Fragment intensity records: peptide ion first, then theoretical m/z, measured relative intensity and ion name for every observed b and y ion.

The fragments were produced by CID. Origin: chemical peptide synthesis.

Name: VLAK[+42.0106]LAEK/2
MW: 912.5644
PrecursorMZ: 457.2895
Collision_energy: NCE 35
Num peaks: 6
147.113 3 y1
276.155 5 y2
284.197 19 b3
630.382 100 y5
638.424 5 b6
767.466 10 b7

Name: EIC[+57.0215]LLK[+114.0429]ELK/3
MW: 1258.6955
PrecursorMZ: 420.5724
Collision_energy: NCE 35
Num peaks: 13
147.113 2 y1
243.134 7 b2
260.197 14 y2
316.192 100 y4²⁺
372.734 65 y5²⁺
389.239 22 y3
403.165 3 b3
429.276 34 y6²⁺
500.760 4 b7²⁺
509.292 19 y7²⁺
516.249 2 b4
629.333 2 b5
631.377 4 y4

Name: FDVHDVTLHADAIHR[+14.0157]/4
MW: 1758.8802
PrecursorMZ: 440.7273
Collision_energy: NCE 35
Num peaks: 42
163.600 4 y2²⁺
189.135 6 y1
209.119 2 y5³⁺
220.142 2 y3²⁺
250.119 2 b4²⁺
255.661 8 y4²⁺
263.103 15 b2
278.484 12 y7³⁺
307.632 5 b5²⁺
313.174 2 y5²⁺
316.179 4 y8³⁺
326.194 22 y2
348.693 13 y6²⁺
349.861 3 y9³⁺
355.510 4 b9³⁺
362.171 3 b3
379.189 2 b10³⁺
382.884 20 y10³⁺
407.690 1 b7²⁺
417.222 43 y7²⁺
421.226 12 y11³⁺
464.232 2 b8²⁺
466.913 68 y12³⁺
473.764 9 y8²⁺
499.230 2 b4
499.936 100 y13³⁺
510.315 4 y4
524.288 25 y9²⁺
532.762 14 b9²⁺
538.278 99 y14³⁺
568.280 1 b10²⁺
573.823 7 y10²⁺
614.257 7 b5
625.342 14 y5
631.336 11 y11²⁺
661.312 21 b12²⁺
696.379 6 y6
699.865 3 y12²⁺
713.325 2 b6
717.854 3 b13²⁺
814.373 2 b7
927.457 2 b8

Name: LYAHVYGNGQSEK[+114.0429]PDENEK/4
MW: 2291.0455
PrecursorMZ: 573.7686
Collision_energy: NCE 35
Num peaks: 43
243.129 4 b4²⁺
276.155 2 y2
277.155 7 b2
348.192 1 b3
366.164 20 y6²⁺
374.195 3 b6²⁺
390.198 5 y3
402.706 2 b7²⁺
439.869 4 y10³⁺
459.727 8 b8²⁺
485.251 7 b4
487.233 21 y7²⁺
488.238 9 b9²⁺
496.890 9 y12³⁺
515.897 15 y13³⁺
519.241 6 y4
521.251 10 b13³⁺
552.267 35 b10²⁺
553.602 26 b14³⁺
584.319 5 b5
591.945 3 b15³⁺
595.270 18 y9²⁺
603.275 3 y15³⁺
634.268 8 y5
634.959 6 b16³⁺
648.961 9 y16³⁺
659.299 6 y10²⁺
660.304 7 b12²⁺
672.640 100 y17³⁺
687.810 8 y11²⁺
715.987 7 b18³⁺
726.994 67 y18³⁺
731.321 51 y6
744.832 6 y12²⁺
747.382 6 b6
773.342 20 y13²⁺
781.373 7 b13²⁺
804.404 6 b7
854.874 9 y14²⁺
904.408 8 y15²⁺
918.447 3 b8
973.458 3 y7
975.468 2 b9